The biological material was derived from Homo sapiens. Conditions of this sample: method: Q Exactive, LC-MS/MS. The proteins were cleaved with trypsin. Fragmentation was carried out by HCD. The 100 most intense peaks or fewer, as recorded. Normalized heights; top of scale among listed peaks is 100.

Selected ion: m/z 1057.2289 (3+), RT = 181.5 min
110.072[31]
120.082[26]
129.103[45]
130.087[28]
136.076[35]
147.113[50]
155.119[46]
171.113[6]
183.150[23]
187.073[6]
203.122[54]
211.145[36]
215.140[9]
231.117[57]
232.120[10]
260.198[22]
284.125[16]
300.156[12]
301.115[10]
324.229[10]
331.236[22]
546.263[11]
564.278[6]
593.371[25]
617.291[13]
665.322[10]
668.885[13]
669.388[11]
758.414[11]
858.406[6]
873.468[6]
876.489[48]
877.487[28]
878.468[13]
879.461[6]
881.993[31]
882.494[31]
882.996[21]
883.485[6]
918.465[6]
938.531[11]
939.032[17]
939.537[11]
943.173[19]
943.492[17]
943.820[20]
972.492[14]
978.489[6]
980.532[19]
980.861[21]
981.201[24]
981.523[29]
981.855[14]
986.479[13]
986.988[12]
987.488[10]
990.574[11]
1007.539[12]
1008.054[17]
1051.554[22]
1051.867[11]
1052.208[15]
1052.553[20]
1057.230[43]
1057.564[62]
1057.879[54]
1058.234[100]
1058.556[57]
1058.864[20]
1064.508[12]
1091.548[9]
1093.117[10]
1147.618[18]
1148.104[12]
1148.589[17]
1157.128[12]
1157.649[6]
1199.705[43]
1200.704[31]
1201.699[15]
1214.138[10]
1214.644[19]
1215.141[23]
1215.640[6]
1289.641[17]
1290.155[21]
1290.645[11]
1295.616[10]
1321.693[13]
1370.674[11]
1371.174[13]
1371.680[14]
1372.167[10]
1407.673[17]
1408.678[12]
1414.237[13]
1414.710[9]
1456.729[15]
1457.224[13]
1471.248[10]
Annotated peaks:
110.072  immonium H
129.103  y_1-H2O+
130.087  y_1-NH3+
136.076  immonium Y
147.113  y_1+
171.113  int. IG
183.150  int. LP-CO
187.073  int. GE
203.122  a_2+
211.145  int. LP
215.140  int. TL
231.117  b_2+
232.120  b_2+ iso1
260.198  y_2+
284.125  int. PAD
300.156  int. EK[Acetyl]
301.115  int. GEN
324.229  int. PII
331.236  y_3+
564.278  int. PTLDH
593.371  y_5+
617.291  int. PADYVA
668.885  y_12++
669.388  y_12++ iso1
858.406  b_8+
873.468  y_16-NH3++
876.489  y_8+
877.487  y_8+ iso1
881.993  y_16++
882.494  y_16++ iso1
882.996  y_16++ iso2
938.531  y_17++
939.032  y_17++ iso1
939.537  y_17++ iso2
1051.554  p-NH3+++
1057.230  p+++
1057.564  p+++ iso1
1147.618  b_20++
1148.104  y_20-NH3++
1199.705  y_11+
1200.704  y_11+ iso1
1201.699  y_11+ iso2
1214.138  y_21++
1214.644  y_21++ iso1
1215.141  y_21++ iso2
1215.640  y_21++ iso3
1370.674  b_24++
1371.174  b_24++ iso1
1371.680  b_24++ iso2
1407.673  b_12+
1408.678  b_12+ iso1
Putative peptide: VMIGENVDEK[Acetyl]HLPTLDHPIIPADYVAIK (high, 95%)
Modifications: acetylation on K10 | Precursor mass error: +3.8 ppm | From protein: Carbamoyl-phosphate synthase [ammonia], mitochondrial (CPS1, P31327) | Neutral mass: 3168.665 Da | Order not shown by the fragments: V1-M2, I3-V7, E9-H11, P13-D16, P18-I20, P21-D23